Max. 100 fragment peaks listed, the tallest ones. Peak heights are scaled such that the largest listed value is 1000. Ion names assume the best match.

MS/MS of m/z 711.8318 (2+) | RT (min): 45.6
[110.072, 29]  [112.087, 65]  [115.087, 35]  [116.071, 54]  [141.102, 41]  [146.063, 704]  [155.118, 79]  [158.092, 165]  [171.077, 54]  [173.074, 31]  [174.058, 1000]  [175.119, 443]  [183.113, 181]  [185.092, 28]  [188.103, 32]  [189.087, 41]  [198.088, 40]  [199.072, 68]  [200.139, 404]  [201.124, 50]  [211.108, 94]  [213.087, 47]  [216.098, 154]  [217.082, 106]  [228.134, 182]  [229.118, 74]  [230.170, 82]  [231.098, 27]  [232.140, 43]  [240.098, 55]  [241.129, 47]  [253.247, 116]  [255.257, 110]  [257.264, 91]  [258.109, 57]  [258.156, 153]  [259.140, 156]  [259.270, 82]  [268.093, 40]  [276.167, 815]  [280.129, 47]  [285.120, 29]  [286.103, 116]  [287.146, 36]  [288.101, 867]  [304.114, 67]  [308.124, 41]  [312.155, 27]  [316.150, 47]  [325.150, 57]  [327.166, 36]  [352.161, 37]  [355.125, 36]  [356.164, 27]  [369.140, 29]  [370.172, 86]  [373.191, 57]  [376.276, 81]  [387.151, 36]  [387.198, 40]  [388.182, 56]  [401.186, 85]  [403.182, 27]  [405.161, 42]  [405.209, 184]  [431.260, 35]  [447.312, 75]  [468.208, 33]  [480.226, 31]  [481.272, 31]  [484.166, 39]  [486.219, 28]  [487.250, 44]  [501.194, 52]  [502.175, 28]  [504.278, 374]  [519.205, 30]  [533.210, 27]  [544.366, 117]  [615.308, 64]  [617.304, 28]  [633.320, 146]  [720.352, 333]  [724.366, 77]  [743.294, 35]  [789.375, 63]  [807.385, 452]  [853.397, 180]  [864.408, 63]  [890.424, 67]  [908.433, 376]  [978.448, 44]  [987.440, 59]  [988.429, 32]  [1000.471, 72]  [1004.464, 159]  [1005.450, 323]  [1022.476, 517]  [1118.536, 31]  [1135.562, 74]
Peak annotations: {"175.119": "y1 +R", "276.167": "y2 +T", "405.209": "y3 +E", "504.278": "y4 +V", "633.320": "y5 +E", "720.352": "y6 +S", "807.385": "y7 +S", "908.433": "y8 +T", "1022.476": "y9 +N", "1135.562": "y10 +L", "174.058": "b1 +[Acetyl]-M", "288.101": "b2 +N", "401.186": "b3 +L", "158.092": "y1-NH3", "258.156": "y2-H2O", "259.140": "y2-NH3", "387.198": "y3-H2O", "388.182": "y3-NH3", "487.250": "y4-NH3", "615.308": "y5-H2O", "789.375": "y7-H2O", "890.424": "y8-H2O", "1004.464": "y9-H2O", "1005.450": "y9-NH3", "1118.536": "y10-NH3", "146.063": "a1", "373.191": "a3", "171.077": "internal TS-H2O", "188.103": "internal NT-CO", "189.087": "internal TS", "198.088": "internal NT-H2O", "199.072": "internal SE-H2O", "200.139": "internal NL-CO", "201.124": "internal EV-CO", "211.108": "internal EV-H2O", "213.087": "internal ET-H2O", "216.098": "internal NT", "217.082": "internal SE", "228.134": "internal NL", "229.118": "internal EV", "231.098": "internal ET", "286.103": "internal SSE-H2O", "304.114": "internal SSE", "316.150": "internal SEV", "403.182": "internal SSEV", "405.161": "internal TSSE", "112.087": "imm. R-NH3"}
Putative peptide: [Acetyl]-MNLNTSSEVETR
Match probability: 0.99
Mods: acetylation on the N-terminus
Formula: C56H95N17O24S
Mass error: +2.4 ppm
Share of listed intensity explained: 76%

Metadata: This sample is of Lathyrus oleraceus subsp. oleraceus origin. Sample conditions: material: seed protein isolate. The protease used was trypsin. Acquisition was done on Q Exactive.